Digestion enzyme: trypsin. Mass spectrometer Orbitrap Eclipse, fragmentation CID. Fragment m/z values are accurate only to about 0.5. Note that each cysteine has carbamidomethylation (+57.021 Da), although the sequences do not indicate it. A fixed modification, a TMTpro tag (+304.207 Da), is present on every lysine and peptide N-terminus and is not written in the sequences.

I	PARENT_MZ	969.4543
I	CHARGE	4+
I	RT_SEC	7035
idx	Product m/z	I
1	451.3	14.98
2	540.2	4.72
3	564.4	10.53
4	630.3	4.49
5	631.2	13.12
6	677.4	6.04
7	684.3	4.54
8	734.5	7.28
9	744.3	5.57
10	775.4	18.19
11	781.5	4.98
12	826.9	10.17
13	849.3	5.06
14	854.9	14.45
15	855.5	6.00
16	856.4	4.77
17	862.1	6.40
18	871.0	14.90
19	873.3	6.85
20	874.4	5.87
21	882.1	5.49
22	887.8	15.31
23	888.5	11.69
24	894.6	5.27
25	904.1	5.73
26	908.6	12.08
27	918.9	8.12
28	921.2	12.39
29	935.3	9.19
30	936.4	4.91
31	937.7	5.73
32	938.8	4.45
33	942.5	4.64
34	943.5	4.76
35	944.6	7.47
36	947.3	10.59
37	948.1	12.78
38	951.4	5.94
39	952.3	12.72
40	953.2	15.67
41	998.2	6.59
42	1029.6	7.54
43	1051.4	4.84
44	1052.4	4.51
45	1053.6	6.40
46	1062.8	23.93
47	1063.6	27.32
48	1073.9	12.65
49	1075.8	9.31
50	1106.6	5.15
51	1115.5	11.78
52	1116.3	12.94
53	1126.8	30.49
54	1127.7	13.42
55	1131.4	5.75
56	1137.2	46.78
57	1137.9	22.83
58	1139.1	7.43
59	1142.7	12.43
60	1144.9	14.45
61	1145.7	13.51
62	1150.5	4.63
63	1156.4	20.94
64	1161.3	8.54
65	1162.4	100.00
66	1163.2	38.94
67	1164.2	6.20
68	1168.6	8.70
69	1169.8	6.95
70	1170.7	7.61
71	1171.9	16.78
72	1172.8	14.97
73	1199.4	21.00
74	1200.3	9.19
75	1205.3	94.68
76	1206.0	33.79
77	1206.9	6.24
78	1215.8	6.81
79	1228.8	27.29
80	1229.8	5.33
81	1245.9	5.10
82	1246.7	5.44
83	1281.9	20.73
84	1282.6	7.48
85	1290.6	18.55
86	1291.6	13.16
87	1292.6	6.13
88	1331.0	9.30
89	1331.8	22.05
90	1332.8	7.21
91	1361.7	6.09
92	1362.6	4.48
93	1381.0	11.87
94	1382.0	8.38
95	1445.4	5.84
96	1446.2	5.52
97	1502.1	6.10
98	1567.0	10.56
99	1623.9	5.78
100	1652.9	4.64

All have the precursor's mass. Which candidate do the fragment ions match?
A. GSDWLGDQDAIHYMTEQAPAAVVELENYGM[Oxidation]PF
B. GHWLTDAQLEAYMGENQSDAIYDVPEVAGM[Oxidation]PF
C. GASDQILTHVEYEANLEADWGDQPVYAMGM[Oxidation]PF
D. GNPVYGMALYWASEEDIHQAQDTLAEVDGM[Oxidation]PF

Select A (GSDWLGDQDAIHYMTEQAPAAVVELENYGM[Oxidation]PF). b and y ions that find a matching peak: 20 for A, 1 for B, 2 for C and 4 for D.

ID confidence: probable, 85%
Lower-ranked matches: GSDWLGDQDAIHYMTEQAPAAVVELENYGMP[Oxidation]F - unlikely, 10%
Peak assignments under the best match:
1162.4 b18(2+)
1126.8 b17(2+)
1062.8 b16(2+)
1281.9 b21(2+)
1381.0 b23(2+)
1115.5 y9
564.4 b3
1331.0 b22(2+)
873.3 y7
1445.4 b24(2+)
744.3 y6
882.1 b13(2+)
630.3 y5